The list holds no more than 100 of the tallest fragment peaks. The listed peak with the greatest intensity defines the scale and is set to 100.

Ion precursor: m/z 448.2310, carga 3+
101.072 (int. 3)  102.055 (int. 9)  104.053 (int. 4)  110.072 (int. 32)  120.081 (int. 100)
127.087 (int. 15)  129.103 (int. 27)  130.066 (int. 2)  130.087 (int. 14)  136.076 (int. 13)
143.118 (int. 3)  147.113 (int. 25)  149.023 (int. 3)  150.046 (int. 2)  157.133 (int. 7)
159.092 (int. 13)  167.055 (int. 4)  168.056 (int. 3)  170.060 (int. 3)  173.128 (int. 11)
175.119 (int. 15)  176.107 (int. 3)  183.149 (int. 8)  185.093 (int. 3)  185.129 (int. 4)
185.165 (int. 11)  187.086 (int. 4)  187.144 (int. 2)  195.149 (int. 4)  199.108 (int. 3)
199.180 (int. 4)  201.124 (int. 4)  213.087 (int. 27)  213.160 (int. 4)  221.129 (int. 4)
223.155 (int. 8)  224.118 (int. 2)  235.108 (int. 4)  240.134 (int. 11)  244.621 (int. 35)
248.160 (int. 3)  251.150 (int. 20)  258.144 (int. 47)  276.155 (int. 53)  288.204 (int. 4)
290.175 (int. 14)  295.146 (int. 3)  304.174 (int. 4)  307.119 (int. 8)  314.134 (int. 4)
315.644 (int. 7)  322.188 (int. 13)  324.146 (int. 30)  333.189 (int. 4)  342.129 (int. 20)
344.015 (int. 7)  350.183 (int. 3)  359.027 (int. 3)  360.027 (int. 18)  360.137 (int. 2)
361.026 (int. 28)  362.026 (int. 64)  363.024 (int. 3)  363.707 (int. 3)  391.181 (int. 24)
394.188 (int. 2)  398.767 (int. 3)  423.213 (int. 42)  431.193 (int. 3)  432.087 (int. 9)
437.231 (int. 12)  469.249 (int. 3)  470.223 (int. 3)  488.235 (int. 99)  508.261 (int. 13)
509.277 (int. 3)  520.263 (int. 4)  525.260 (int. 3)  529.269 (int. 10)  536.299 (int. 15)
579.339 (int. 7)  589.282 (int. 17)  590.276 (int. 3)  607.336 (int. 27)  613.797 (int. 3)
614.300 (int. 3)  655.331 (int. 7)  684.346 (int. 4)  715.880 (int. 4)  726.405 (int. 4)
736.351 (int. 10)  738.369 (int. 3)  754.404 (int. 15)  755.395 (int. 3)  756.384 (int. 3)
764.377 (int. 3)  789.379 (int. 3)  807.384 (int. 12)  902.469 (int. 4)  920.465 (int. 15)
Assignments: [(102.06, "immonium E"), (110.07, "immonium H"), (120.08, "immonium F"), (129.10, "y1-H2O"), (130.07, "y2-NH3^2+"), (130.09, "y1-NH3"), (147.11, "y1"), (157.13, "internal LA-CO"), (159.09, "immonium W"), (185.09, "internal PD-CO"), (185.13, "internal LA"), (199.11, "internal TP"), (213.09, "internal PD"), (223.16, "internal HL-CO"), (244.62, "y4^2+"), (251.15, "internal HL"), (258.14, "y2-H2O"), (276.16, "y2"), (295.15, "y5^2+"), (304.17, "b5^2+"), (314.13, "internal TPD"), (322.19, "internal HLA"), (324.15, "internal WH"), (342.13, "internal PDE"), (391.18, "y3"), (423.21, "b3"), (437.23, "internal WHL"), (470.22, "y4-H2O"), (488.24, "y4"), (520.26, "y9-H2O^2+"), (525.26, "b9-H2O^2+"), (529.27, "y9^2+"), (536.30, "b4"), (579.34, "a5"), (589.28, "y5"), (607.34, "b5"), (613.80, "y10-NH3^2+"), (614.30, "y10-NH3^2+ isotope"), (726.41, "a6"), (736.35, "y6"), (754.40, "b6"), (789.38, "y7-H2O"), (807.38, "y7"), (902.47, "y8-H2O"), (920.47, "y8")]
Proposed sequence: VWHLAFTPDEK (99%)
Molecular formula: C64H91N15O17
Mass error: -0.4 ppm
Intensity explained: 69%
Precursor neutral mass: 1341.671 Da
Stretches of unproven order: V1-W2

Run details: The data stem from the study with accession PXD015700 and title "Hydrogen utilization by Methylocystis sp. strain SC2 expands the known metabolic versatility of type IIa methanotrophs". This sample is of Methylocystis hydrogenophila origin. Experimental condition: strain: SC2; material: cells. Peptides were generated by digestion with trypsin. Note that the instrument was Q Exactive.